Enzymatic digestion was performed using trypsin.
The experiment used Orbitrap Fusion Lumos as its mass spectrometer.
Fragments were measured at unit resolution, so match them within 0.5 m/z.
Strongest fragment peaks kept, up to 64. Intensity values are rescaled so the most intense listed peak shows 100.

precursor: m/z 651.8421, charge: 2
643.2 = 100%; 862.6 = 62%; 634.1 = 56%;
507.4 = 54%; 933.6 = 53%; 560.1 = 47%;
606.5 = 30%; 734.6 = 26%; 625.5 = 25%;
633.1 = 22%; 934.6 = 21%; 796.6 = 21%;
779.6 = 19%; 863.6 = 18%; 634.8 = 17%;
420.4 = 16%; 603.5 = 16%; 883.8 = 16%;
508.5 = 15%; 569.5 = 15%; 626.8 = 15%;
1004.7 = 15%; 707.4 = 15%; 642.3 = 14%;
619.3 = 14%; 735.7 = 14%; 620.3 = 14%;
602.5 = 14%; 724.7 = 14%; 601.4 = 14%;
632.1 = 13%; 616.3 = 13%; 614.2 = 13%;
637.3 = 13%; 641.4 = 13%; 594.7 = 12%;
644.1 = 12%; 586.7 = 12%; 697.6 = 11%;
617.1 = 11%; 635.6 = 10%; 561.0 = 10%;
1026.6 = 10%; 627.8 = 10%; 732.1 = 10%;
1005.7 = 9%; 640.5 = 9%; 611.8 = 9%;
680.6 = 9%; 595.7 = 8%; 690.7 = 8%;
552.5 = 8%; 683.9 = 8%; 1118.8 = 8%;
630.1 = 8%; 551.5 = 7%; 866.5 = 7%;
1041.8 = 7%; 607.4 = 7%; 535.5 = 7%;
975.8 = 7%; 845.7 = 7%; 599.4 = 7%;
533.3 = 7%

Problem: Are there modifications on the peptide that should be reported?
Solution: No modifications to list.

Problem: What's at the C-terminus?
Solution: R, arginine.

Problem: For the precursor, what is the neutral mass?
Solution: The value is 1301.670 Da, the product of (m/z − 1.00728) and 2.

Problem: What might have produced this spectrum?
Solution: IANAAQQVSSASR - 99%

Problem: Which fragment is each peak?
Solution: 420.4 [y4]; 507.4 [y5]; 508.5 [y5 13C]; 551.5 [b6-H2O]; 552.5 [b6-NH3]; 560.1 [y11^2]; 569.5 [b6]; 606.5 [y6]; 607.4 [y6 13C]; 643.2 [parent-H2O^2]; 697.6 [b7]; 734.6 [y7]; 735.7 [y7 13C]; 779.6 [b8-NH3]; 796.6 [b8]; 862.6 [y8]; 863.6 [y8 13C]; 866.5 [b9-NH3]; 933.6 [y9]; 934.6 [y9 13C]; 1004.7 [y10]; 1005.7 [y10 13C]; 1041.8 [b11]; 1118.8 [y11]

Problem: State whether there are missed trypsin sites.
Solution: Zero missed sites.

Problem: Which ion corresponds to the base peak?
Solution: m/z 643.2 is identified as parent-H2O^2, representing the whole peptide after loss of water.

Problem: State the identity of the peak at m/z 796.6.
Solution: It is b8 at m/z 796.6: the first 8 residues (IANAAQQV), charge 1+.